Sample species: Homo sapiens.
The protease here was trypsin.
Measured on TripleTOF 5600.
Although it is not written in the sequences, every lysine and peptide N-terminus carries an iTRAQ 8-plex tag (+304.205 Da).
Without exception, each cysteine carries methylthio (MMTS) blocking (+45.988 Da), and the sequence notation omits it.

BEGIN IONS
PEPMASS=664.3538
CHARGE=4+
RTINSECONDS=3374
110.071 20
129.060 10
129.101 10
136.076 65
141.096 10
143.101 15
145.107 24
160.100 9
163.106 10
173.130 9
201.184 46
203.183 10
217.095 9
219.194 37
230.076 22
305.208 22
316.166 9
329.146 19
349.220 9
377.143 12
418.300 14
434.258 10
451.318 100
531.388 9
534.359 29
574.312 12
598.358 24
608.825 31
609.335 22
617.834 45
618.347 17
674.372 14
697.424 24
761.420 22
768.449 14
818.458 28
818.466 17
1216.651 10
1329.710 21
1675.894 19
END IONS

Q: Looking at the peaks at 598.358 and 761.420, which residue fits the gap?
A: Measured gap 163.062 versus residue mass 163.063: a match to tyrosine (Y).

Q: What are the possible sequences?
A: RLEDLSESIVNDFAYM[Oxidation]K (0.99)

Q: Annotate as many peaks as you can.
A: y1 (451.318), y2 (598.358), y3 (761.420), b4 (818.466), b7²⁺ (574.312), b8²⁺ (617.834), b9²⁺ (674.372), b12 (1675.894), y2-CH4SO (534.359), y3-CH4SO (697.424), b8-H2O (1216.651), b8-H2O²⁺ (608.825), b9-H2O (1329.710), internal-ND (230.076), internal-VND (329.146), internal-NDF (377.143), Imm-Y (136.076)

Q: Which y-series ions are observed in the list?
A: y1, y2 and y3.

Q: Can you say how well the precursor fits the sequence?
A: The theoretical value, m/z 664.3543, yields a relative error of -0.8 ppm.

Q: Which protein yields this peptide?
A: Transmembrane emp24 domain-containing protein 10 (TMED10, P49755), residues 153 to 169.

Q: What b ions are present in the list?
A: b4, b7, b8, b9 and b12.